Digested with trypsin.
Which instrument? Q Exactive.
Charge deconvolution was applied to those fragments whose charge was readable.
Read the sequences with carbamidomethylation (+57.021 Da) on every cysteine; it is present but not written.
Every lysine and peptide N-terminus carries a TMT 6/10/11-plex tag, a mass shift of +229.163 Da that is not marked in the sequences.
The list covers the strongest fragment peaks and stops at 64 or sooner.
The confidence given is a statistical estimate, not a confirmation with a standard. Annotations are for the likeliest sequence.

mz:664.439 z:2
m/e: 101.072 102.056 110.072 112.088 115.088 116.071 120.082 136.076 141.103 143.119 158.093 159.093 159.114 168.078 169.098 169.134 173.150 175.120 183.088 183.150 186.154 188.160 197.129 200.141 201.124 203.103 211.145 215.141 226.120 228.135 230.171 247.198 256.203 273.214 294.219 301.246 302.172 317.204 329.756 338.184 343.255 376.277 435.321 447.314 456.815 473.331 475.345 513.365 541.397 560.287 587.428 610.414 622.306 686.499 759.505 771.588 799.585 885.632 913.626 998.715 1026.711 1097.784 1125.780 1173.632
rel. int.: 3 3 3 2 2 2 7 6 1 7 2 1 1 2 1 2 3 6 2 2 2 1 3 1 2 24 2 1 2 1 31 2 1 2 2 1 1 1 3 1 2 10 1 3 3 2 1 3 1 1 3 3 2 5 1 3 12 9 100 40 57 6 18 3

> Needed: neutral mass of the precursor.
The expression (m/z − 1.00728) × 2 evaluates to 1326.863 Da.

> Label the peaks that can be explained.
169.134 internal VP-CO
197.129 internal VP
200.141 internal LN-CO
203.103 y2
228.135 internal LN
230.171 intact tag
302.172 y3
587.428 b1
686.499 b2
771.588 a3
799.585 b3
885.632 a4
913.626 b4
998.715 a5
1026.711 b5
1097.784 a6
1125.780 b6

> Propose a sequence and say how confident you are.
* KVLNIVPS, strong

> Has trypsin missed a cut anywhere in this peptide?
It contains 1, located after K1.